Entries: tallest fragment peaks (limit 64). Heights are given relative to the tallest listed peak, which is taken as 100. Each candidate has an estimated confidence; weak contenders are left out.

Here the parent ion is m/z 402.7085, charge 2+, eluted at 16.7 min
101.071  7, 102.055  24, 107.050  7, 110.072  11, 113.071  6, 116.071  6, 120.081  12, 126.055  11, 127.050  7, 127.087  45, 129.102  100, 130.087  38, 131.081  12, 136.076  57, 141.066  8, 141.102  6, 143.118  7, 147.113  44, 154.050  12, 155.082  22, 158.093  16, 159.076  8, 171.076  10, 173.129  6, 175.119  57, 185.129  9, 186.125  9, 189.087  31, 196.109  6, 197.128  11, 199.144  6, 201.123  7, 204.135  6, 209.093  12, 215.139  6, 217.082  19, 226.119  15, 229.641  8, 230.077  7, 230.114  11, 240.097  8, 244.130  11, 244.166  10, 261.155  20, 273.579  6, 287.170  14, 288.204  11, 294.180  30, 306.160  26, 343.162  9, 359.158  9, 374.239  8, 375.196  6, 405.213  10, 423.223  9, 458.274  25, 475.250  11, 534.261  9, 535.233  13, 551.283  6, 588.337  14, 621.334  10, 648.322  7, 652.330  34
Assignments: 129.102: y1-H2O, 147.113: y1, 130.087: y1-NH3, 189.087: a2, 102.055: immonium E, 261.155: y2, 217.082: b2, 588.337: y5, 244.130: y2-NH3, 475.250: y4
Best hit: SELDVNK 0.25; else (+57.02)-EAGITEK 0.05
Neutral mass: 803.402 Da

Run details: Enzyme: trypsin. MS instrument: Q Exactive HF-X.